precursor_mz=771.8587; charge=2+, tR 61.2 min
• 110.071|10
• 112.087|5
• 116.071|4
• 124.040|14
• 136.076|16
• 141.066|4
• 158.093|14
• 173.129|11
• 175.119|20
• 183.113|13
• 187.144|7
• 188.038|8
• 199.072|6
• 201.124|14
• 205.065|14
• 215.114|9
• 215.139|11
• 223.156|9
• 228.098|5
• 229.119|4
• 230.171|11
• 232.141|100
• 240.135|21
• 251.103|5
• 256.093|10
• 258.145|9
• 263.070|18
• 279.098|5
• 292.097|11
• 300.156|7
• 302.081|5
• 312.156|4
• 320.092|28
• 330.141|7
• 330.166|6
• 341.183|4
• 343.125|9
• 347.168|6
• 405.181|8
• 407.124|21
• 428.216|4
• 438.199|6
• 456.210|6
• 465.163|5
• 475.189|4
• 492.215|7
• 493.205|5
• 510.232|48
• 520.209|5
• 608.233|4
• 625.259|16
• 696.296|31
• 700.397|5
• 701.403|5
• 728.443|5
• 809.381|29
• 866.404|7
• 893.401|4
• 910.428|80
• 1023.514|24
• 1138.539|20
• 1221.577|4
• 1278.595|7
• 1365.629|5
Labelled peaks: Imm-R-NH3 112.087, Imm-Y 136.076, y1-NH3 158.093, a2 173.129, y1 175.119, b2-H2O 183.113, internal IT-CO 187.144, b2 201.124, internal GM(+15.99) 205.065, y2-NH3 215.114, internal IT 215.139, internal DI 229.119, y2 232.141, b3-H2O 240.135, internal DY-CO 251.103, b3 258.145, internal M(+15.99)D 263.070, internal DY 279.098, internal SGM(+15.99) 292.097, internal LAD 300.156, internal DIT-H2O 312.156, internal GM(+15.99)D 320.092, y3-NH3 330.141, internal DIT 330.166, b4-CH4SO 341.183, y3 347.168, b4 405.181, internal SGM(+15.99)D 407.124, b5-CH4SO 456.210, internal ADYD 465.163, a5 492.215, y4-NH3 493.205, y4 510.232, b5 520.209, y5-NH3 608.233, y5 625.259, y6 696.296, y7 809.381, y8-NH3 893.401, y8 910.428, y9 1023.514, y10 1138.539, y11-CH4SO 1221.577, y12-CH4SO 1278.595, y13-CH4SO 1365.629
ID: LSGM(+15.99)DITLADYDGR [almost certain]
Modifications: oxidation on M4
Chemical formula: C64H103N17O25S
Theoretical neutral mass: 1541.7032 Da
Intensity explained: 84%
Bond coverage: 12 of 13
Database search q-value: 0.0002
Order taken from the database: L1-S2

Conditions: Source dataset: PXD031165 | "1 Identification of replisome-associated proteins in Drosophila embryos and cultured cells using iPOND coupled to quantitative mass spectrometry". The sample was sourced from Drosophila melanogaster. Sample details: extract: iPOND streptavidin pull-down of EdU-labelled nascent chromatin; multiplexed conditions: EdU pulse and thymidine chase replicates. Digest: trypsin. The spectra were recorded with HCD fragmentation.